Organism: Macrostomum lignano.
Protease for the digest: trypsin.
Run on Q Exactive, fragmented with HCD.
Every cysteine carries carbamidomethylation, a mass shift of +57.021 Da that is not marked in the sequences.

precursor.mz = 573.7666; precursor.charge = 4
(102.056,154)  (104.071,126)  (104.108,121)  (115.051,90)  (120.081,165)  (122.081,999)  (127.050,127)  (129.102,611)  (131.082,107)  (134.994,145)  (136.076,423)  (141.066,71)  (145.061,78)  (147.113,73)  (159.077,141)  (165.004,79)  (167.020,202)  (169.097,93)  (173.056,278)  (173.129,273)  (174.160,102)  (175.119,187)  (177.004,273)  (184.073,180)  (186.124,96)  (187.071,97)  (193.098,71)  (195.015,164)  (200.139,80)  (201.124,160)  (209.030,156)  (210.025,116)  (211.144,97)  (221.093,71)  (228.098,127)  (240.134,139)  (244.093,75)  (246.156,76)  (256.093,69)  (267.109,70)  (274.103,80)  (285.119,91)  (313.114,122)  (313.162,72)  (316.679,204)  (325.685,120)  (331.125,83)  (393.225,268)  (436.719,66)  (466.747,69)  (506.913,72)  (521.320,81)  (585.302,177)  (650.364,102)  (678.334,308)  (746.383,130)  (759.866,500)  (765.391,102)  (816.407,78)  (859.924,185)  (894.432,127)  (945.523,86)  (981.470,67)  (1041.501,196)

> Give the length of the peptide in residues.
Number of residues: 21.

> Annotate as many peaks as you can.
y1 = 175.12, y2 = 246.16, y3 = 393.23, y4 = 521.32, y5 = 650.36, y5 2+ = 325.69, y6 = 765.39, y7 = 894.43, y8 = 1041.50, y9 2+ = 585.30, y11 2+ = 678.33, y12 2+ = 759.87, y12 3+ = 506.91, y13 2+ = 816.41, y14 2+ = 859.92, y17 2+ = 981.47, b2 = 173.06, b4 = 331.13, y5-H2O 2+ = 316.68, b4-H2O = 313.11, a2 = 145.06, internal GGE = 244.09, internal N[Deamidated]GT-H2O = 256.09, internal N[Deamidated]GT = 274.10, imm E = 102.06, imm F = 120.08, imm Y = 136.08

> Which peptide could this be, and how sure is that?
1. GN[Deamidated]GTGGESIYGEKFEDEKFAR - 95%

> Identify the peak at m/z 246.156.
Peak m/z 246.156 -> y2: the last 2 residues (AR), charge 1+.

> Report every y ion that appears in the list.
y1, y2, y3, y4, y5, y6, y7, y8, y9, y11, y12, y13, y14 and y17.